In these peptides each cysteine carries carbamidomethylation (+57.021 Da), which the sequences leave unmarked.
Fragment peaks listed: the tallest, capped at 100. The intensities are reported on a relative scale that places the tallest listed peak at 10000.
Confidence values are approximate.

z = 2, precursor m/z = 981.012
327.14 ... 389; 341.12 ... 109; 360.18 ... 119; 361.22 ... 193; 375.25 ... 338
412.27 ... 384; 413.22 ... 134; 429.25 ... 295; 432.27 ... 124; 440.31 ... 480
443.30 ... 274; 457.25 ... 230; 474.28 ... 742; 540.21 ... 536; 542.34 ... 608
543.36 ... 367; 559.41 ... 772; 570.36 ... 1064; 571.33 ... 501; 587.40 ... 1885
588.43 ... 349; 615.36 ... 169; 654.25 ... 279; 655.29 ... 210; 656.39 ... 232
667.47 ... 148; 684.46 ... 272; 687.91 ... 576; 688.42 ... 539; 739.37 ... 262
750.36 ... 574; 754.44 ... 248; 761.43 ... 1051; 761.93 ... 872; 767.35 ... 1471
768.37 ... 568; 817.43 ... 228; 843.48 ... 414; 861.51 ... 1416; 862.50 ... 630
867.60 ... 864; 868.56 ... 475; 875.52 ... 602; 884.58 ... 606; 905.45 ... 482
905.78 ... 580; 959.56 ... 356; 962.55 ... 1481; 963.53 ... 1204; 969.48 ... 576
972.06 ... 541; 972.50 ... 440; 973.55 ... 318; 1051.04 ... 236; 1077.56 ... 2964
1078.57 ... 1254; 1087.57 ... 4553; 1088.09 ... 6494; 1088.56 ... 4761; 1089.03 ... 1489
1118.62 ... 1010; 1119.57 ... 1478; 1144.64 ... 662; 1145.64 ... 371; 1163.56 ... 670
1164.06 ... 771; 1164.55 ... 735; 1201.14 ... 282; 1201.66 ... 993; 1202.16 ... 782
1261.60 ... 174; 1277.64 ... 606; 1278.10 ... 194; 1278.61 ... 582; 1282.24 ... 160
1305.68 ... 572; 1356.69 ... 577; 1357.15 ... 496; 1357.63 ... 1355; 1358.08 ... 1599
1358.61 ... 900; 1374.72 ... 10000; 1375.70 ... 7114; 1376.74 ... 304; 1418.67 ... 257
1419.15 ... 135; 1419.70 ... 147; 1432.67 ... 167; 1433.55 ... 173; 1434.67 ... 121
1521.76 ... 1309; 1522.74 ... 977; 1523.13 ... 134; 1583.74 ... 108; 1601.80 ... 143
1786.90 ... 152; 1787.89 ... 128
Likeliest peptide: VLNIFPSIDTPTCAASVR, confident, 99%
Chemical formula: C86H141N23O27S; Monoisotopic mass: 1960.0088 Da; Bond coverage: 10 of 17; Organism: Acidithiobacillus caldus
Peak labels:
327.14 b3
361.22 y3
412.27 a4
432.27 y4
440.31 b4
559.41 a5
570.36 b5-NH3
571.33 b5-NH3 iso1
587.40 b5
588.43 b5 iso1
656.39 a6
667.47 b6-NH3
684.46 b6
687.91 y13²⁺
754.44 b7-NH3
761.43 y14²⁺
843.48 y8-H2O
861.51 y8
862.50 y8 iso1
867.60 b8-NH3
868.56 b8-NH3 iso1
884.58 b8
962.55 y9
972.06 parent-H2O²⁺
1077.56 y10
1078.57 y10 iso1
1277.64 y12
1356.69 y13-H2O
1357.63 y13-NH3
1374.72 y13
1375.70 y13 iso1
1521.76 y14
1522.74 y14 iso1
1786.90 b17
1787.89 b17 iso1

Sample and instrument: In terms of species, the sample is from Acidithiobacillus caldus. Recorded for this sample: material: planktonic cells. The enzyme used for digestion was trypsin. Run on LTQ Orbitrap Elite. Fragment tolerance: 0.5 m/z.